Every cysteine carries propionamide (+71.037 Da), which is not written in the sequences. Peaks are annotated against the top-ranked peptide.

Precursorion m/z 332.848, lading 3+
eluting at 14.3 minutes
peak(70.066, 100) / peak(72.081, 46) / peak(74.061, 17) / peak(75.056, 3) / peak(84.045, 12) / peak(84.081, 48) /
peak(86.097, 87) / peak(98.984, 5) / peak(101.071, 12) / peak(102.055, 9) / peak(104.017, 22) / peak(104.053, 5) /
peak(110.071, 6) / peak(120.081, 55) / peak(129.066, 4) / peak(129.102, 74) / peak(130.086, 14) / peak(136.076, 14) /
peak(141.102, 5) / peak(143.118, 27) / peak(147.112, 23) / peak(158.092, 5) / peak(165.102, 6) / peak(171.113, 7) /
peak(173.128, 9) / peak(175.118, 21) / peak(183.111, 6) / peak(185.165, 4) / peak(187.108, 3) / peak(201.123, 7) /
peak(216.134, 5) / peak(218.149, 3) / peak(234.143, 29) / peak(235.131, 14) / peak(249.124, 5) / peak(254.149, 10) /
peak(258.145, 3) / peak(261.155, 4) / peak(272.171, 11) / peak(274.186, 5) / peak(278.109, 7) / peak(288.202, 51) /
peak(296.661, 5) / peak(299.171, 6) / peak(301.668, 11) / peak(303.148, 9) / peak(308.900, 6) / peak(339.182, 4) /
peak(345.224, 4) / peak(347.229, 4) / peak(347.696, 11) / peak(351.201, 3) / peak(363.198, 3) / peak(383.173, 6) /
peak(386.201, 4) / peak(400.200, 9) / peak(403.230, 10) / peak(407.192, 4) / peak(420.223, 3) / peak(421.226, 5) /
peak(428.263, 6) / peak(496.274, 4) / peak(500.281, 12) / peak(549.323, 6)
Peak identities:
| m/z | ion |
|---|---|
| 175.118 | y1 |
| 288.202 | y2 |
| 403.230 | y3 |
| 500.281 | y4 |
| 299.171 | y5 2+ |
| 347.696 | y6 2+ |
| 303.148 | b2 |
| 400.200 | b3 |
| 158.092 | y1-NH3 |
| 386.201 | y3-NH3 |
| 339.182 | y6-NH3 2+ |
| 383.173 | b3-NH3 |
| 407.192 | int(PPPD) |
| 70.066 | imm P |
| 84.081 | imm K-NH3 |
| 86.097 | imm L/I |
Possible peptides:
* CKPPPDIR [very strong]
Calculated monoisotopic mass: 995.5222 Da
Protein's organism: Homo sapiens
Measured neutral mass: 995.522 Da
Residues the ladder does not order: C1-K2

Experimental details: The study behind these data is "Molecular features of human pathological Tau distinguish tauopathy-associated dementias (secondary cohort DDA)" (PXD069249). The sample was taken from Homo sapiens. Conditions of this sample: material: brain tissue, Brodmann area 39; extract: sarkosyl-insoluble fraction; clinical group: corticobasal degeneration. Proteins were digested with trypsin. Which instrument and fragmentation? Q Exactive HF and HCD.